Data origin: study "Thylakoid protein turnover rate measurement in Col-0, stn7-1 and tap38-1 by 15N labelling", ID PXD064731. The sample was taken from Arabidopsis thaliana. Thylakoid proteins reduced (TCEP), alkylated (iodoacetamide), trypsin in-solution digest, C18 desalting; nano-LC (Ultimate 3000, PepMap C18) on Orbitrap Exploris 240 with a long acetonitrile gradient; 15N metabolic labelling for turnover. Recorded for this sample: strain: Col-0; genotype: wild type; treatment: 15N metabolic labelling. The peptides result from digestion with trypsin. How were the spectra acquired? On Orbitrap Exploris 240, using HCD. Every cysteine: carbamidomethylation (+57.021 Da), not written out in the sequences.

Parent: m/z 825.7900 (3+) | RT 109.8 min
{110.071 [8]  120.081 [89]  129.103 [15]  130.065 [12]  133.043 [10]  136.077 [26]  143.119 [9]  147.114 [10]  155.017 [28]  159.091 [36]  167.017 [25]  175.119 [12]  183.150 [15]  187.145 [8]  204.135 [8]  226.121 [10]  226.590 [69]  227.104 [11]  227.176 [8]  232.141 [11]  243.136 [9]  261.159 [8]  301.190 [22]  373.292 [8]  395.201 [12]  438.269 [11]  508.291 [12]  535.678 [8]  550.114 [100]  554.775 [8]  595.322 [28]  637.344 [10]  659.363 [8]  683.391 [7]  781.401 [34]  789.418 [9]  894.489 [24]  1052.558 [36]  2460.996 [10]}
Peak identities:
133.043	C(cam) immonium
136.077	Y immonium
159.091	W immonium
175.119	y1
226.121	b3
232.141	y2
395.201	y3
438.269	b5
508.291	y4
595.322	y5
781.401	y6
894.489	y7
1052.558	y9
Possible peptides:
1. GAPIVGLTGATVCLISALWSLYGR | probable, 90%
Modifications: only the fixed ones | Backbone bonds with an ion: 10 of 23 | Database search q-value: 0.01 | Order not fixed by the main ion series: G1-P3, I4-V5, G6-I15, S16-A17